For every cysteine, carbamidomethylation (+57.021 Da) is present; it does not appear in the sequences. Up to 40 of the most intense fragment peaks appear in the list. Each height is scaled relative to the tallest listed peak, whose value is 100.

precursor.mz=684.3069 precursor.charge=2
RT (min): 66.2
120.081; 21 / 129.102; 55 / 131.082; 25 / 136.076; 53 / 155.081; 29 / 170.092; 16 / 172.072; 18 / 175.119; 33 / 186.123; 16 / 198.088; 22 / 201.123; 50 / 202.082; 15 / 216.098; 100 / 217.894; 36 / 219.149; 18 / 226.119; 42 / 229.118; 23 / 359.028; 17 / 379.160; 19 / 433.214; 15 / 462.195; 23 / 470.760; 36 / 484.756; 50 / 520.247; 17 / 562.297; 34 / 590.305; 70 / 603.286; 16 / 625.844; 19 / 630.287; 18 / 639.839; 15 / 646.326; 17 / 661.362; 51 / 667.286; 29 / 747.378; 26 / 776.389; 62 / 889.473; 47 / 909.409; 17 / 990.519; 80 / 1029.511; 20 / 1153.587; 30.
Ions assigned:
* 175.119 = y1 +R
* 433.214 = y5
* 520.247 = y6 +S
* 667.286 = y7 +M[Oxidation]
* 909.409 = y9 +EI
* 229.118 = b2 +DI
* 603.286 = y7-CH4SO
* 201.123 = a2
Match: DITEEIM[Oxidation]SGGGSR
How sure: 90%
Elemental formula: C53H90N16O24S
Theoretical neutral mass: 1366.6035 Da
Precursor mass error: -3.1 ppm
Intensity explained: 15%
Cleavages seen: 6 of 12
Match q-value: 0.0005
Protein: Eukaryotic translation initiation factor 4 gamma 3 (EIF4G3, O43432)
Taxon: Homo sapiens
Stretches of unproven order: D1-I2, T3-E4, E5-I6, G9-S12

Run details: The biological source of the sample is Homo sapiens. Sample conditions: material: CD4+ T helper cells (TH0 culture); treatment: UV crosslinking; extract: oligo-dT RNA interactome capture eluate, RNase treated. Digestion was done with trypsin. Acquisition details: instrument Q Exactive HF, fragmentation HCD.